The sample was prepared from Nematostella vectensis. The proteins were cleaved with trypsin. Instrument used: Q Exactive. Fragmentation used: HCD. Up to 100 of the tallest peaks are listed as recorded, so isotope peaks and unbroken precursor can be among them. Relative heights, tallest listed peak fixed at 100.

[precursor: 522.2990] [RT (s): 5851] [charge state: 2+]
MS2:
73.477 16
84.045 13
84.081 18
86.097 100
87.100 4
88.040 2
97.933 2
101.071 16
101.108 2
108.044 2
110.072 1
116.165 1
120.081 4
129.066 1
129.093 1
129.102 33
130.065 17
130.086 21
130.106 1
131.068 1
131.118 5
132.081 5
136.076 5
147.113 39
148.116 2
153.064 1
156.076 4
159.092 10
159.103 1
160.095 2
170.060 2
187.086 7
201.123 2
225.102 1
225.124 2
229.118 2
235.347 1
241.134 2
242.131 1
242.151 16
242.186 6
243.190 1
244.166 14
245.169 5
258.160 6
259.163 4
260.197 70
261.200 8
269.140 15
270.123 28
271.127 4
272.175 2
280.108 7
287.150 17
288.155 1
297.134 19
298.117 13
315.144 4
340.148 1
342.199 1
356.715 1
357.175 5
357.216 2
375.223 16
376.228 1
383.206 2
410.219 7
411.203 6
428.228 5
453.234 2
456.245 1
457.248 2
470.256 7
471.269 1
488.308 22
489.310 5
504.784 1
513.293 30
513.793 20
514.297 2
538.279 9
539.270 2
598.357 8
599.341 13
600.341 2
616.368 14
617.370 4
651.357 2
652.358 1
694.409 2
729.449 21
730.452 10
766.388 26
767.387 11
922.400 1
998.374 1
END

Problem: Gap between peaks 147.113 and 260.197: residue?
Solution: The observed gap, 113.084, agrees with the residue mass of leucine or isoleucine (L/I), 113.084.

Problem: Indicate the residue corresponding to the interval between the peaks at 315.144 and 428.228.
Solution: Spacing 113.084 -> leucine or isoleucine (L/I), residue mass 113.084.

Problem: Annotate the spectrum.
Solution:
* 147.113 = y1
* 260.197 = y2
* 375.223 = y3
* 488.308 = y4
* 616.368 = y5
* 729.449 = y6
* 315.144 = b2
* 428.228 = b3
* 129.102 = y1-H2O
* 130.086 = y1-NH3
* 242.186 = y2-H2O
* 357.216 = y3-H2O
* 598.357 = y5-H2O
* 599.341 = y5-NH3
* 356.715 = y6-NH3++
* 297.134 = b2-H2O
* 298.117 = b2-NH3
* 410.219 = b3-H2O
* 411.203 = b3-NH3
* 538.279 = b4-H2O
* 651.357 = b5-H2O
* 766.388 = b6-H2O
* 101.071 = a1
* 287.150 = a2
* 513.293 = precursor-H2O++
* 201.123 = int. LD-CO
* 229.118 = int. LD
* 242.151 = int. LQ
* 342.199 = int. LDL
* 357.175 = int. QLD
* 470.256 = int. LQLD
* 84.045 = immonium Q-NH3
* 84.081 = immonium K-NH3
* 86.097 = immonium L/I
* 88.040 = immonium D
* 101.108 = immonium K
* 159.092 = immonium W
* 87.100 = immonium L/I iso1
* 130.106 = y1-H2O iso1
* 148.116 = y1 iso1
* 160.095 = immonium W iso1
* 243.190 = y2-H2O iso1
* 261.200 = y2 iso1
* 288.155 = a2 iso1
* 376.228 = y3 iso1
* 489.310 = y4 iso1
* 513.793 = precursor-H2O++ iso1
* 514.297 = precursor-H2O++ iso2
* 600.341 = y5-NH3 iso1
* 617.370 = y5 iso1
* 652.358 = b5-H2O iso1
* 730.452 = y6 iso1
* 767.387 = b6-H2O iso1

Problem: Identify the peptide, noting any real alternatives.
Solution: QWLQLDLK
How sure: near certain
Could also be: n/a

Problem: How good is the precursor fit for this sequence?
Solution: Computed m/z 522.2978, giving +2.2 ppm error.

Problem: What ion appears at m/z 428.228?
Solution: The m/z 428.228 peak is b3, meaning the first 3 residues (QWL), charge 1+.